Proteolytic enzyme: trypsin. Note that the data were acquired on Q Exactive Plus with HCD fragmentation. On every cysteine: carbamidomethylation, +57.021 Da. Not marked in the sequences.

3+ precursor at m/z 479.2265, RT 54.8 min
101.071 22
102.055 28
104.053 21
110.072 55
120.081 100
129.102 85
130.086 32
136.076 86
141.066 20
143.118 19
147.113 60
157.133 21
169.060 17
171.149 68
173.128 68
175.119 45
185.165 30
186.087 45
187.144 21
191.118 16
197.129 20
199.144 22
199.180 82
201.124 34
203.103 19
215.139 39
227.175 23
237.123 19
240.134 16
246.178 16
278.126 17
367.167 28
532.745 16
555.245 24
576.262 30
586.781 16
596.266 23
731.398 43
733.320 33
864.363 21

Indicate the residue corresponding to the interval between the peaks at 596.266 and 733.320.
They sit 137.054 apart, and that matches histidine (H) (residue mass 137.059).

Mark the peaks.
102.06 -> Imm-E | 104.05 -> Imm-M | 110.07 -> Imm-H | 136.08 -> Imm-Y | 169.06 -> b2-NH3 | 175.12 -> y1 | 186.09 -> b2 | 367.17 -> y5++ | 532.75 -> y8++ | 576.26 -> y9++ | 596.27 -> y4 | 733.32 -> y5 | 864.36 -> y6

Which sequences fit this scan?
ANVSSLMHEYER (99%)

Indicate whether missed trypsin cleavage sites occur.
None.

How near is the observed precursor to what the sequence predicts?
From the calculated m/z, 479.2260, an error of +1.0 ppm follows.

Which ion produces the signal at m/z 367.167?
The signal at m/z 367.167 corresponds to y5++, namely the last 5 residues (HEYER), charge 2+.